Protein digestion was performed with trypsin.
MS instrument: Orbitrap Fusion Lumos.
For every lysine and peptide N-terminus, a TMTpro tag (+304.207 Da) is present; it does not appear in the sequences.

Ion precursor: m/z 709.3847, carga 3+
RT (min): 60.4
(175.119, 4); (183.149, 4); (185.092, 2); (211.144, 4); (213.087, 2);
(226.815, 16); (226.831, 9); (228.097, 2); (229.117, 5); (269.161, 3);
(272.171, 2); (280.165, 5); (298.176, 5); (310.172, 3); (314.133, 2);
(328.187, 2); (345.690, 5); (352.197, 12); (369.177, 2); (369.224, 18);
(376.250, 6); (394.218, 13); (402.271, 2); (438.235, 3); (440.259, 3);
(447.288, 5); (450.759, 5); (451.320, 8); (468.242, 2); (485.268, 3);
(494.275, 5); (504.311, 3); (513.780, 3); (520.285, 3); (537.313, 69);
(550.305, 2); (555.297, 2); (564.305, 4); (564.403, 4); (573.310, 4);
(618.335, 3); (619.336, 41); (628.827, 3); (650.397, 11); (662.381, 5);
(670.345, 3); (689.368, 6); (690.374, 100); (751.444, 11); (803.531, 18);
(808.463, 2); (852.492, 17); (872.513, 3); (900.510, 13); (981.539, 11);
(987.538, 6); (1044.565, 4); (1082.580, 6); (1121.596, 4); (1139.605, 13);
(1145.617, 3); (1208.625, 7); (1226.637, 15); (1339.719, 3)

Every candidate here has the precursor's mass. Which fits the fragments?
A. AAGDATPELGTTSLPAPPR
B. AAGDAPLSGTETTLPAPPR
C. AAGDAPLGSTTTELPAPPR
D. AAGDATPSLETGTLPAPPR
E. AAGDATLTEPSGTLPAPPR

Final answer: B, AAGDAPLSGTETTLPAPPR. Counting the matched b and y ions gives 12 for A, 23 for B, 19 for C, 14 for D and 15 for E.

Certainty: near certain, 99%
Matched peaks:
y1 +R	175.119
y2 +P	272.171
y3 +P	369.224
y4 +A	440.259
y5 +P	537.313
y5++	269.161
y6 +L	650.397
y7 +T	751.444
y8 +T	852.492
y9 +E	981.539
y10 +T	1082.580
y11 +G	1139.605
y12 +S	1226.637
y13 +L	1339.719
b1 +A	376.250
b2 +A	447.288
b3 +G	504.311
b4 +D	619.336
b5 +A	690.374
b7 +PL	900.510
b8 +S	987.538
b9 +G	1044.565
b10 +T	1145.617
y3-NH3	352.197
y5-NH3	520.285
y11-H2O	1121.596
y12-H2O	1208.625
a5	662.381
a7	872.513
int(PL-CO)	183.149
int(PL)	211.144
int(PLS-H2O)	280.165
int(PLS)	298.176